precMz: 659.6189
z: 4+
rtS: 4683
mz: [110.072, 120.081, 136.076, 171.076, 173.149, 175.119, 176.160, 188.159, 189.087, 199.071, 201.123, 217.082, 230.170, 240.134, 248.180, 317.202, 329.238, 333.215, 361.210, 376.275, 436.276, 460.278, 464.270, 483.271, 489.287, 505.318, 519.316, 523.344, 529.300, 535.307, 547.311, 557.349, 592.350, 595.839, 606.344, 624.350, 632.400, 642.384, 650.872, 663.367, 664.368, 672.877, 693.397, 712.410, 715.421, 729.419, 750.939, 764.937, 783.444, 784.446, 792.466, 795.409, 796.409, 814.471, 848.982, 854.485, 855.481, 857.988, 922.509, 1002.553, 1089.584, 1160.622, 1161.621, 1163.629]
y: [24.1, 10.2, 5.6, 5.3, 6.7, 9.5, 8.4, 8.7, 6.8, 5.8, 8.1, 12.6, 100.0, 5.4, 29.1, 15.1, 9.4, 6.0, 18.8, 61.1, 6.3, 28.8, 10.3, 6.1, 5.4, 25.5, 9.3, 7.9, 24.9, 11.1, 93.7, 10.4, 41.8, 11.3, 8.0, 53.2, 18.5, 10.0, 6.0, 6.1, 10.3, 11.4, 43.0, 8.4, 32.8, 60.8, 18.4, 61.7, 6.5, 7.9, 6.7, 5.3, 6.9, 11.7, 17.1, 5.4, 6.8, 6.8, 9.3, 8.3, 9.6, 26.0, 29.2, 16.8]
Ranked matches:
* [TMT6plex]-VLDRPGPPEGPLAVSEVTSEK[TMT6plex] (98%)
Modified residues: a TMT 6/10/11-plex tag on the N-terminus and a TMT 6/10/11-plex tag on K21 | Calculated mass: 2634.4634 Da | Precursor error: -6.4 ppm | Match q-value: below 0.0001 | Protein: Titin (TTN, A0A5F5PKC5) | Protein positions: 22441-22461 | Precursor neutral mass: 2634.446 Da | Order taken from the database: L2-D3, R4-E9
Annotation: 230.170 (whole tag), 764.937 (b13(2+)), 376.275 (y1), 729.419 (b12(2+)), 624.350 (b10(2+)), 693.397 (y4), 592.350 (y3), 1161.621 (y9-NH3), 505.318 (y2), 848.982 (b15-H2O(2+)), 217.082 (int(SE)), 814.471 (b14(2+)), 672.877 (b11(2+)), 595.839 (b9(2+)), 557.349 (b3), 664.368 (b11-NH3(2+)), 329.238 (b1), 922.509 (b16(2+)), 201.123 (int(VT)), 857.988 (b15(2+)), 189.087 (int(TS)), 792.466 (y5), 199.071 (int(SE-H2O)), 171.076 (int(TS-H2O))

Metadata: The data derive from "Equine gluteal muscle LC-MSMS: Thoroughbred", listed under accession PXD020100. The biological source of the sample is Equus caballus. The study asks which muscle proteins and pathways underlie susceptibility to recurrent exertional rhabdomyolysis in Thoroughbred racehorses. Gluteus medius biopsies from race-trained mares taken after exercise were compared between healthy controls and RER-susceptible horses (between episodes) by TMT-labelled quantitative proteomics; dantrolene-treated susceptible horses were studied by RNA-seq. The single deposited run is a merged TMT11 multiplex containing all samples. The proteins underwent trypsin digestion. The data come from Q Exactive HF.